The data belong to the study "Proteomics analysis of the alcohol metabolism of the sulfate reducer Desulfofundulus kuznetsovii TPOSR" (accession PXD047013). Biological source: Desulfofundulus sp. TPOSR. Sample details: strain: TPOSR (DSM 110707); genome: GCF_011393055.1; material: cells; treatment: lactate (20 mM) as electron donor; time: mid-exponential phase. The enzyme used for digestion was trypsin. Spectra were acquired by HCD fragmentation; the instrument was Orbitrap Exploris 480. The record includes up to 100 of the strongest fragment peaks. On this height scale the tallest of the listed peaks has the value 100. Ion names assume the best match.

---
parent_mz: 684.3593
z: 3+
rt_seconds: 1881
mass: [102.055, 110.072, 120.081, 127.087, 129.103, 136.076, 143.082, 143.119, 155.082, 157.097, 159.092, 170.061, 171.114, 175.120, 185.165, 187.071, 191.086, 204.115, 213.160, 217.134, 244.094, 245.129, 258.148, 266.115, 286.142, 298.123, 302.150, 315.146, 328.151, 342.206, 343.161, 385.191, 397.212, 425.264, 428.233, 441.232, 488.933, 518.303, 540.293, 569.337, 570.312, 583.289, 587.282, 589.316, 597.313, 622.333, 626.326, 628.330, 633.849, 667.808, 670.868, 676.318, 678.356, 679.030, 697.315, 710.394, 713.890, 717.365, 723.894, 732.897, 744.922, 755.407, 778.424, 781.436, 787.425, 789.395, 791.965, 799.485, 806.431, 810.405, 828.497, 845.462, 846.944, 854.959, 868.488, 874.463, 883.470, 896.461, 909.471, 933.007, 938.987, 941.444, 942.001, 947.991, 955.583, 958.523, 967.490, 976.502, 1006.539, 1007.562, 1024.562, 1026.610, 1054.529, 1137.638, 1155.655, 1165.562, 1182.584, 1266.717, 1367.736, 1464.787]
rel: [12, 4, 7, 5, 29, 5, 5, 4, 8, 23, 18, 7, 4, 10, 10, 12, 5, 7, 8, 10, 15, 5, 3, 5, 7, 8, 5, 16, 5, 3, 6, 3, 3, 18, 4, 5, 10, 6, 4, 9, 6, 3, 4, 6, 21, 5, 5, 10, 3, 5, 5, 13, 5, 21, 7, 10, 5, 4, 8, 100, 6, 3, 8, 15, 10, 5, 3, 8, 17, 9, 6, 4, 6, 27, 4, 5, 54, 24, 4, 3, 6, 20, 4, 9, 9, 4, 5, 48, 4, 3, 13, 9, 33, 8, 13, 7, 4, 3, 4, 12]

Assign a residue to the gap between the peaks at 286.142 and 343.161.
Gap 57.019: glycine (G), residue mass 57.021.

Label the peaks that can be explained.
mz,ion
102.055,imm. E
110.072,imm. H
120.081,imm. F
127.087,GP-CO internal
129.103,a(2)
143.119,LG-CO internal
155.082,GP internal
157.097,b(2)
171.114,LG internal
175.120,y(1)
187.071,GE internal
217.134,PF-CO internal
244.094,GEG internal
245.129,PF internal
258.148,a(3)
286.142,b(3)
302.150,GPF internal
328.151,PTE internal
343.161,b(4)
425.264,y(3)
540.293,y(4)
587.282,b(6)
589.316,y(16)³⁺
597.313,y(5)
633.849,y(11)²⁺
678.356,p-H2O³⁺
710.394,y(6)
723.894,y(13)-H2O²⁺
732.897,y(13)²⁺
781.436,y(7)
806.431,y(14)²⁺
854.959,y(15)²⁺
874.463,y(16)-H2O²⁺
883.470,y(16)²⁺
896.461,y(8)
938.987,b(18)²⁺
947.991,y(17)²⁺
967.490,y(18)-H2O²⁺
976.502,y(18)²⁺
1006.539,y(9)-H2O
1024.562,y(9)
1137.638,y(10)
1367.736,y(12)
1464.787,y(13)

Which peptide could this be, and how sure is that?
VGEGPFPTELKDALGDHIR, 99%
Another precursor seems to contribute: WQIMINGESYK, charge 2, m/z 684.84; its peaks: b(2) 315.146, y(3) 397.212, b(3) 428.233, y(6) 697.315, y(7) 810.405, y(8) 941.444, y(9) 1054.529, y(10) 1182.584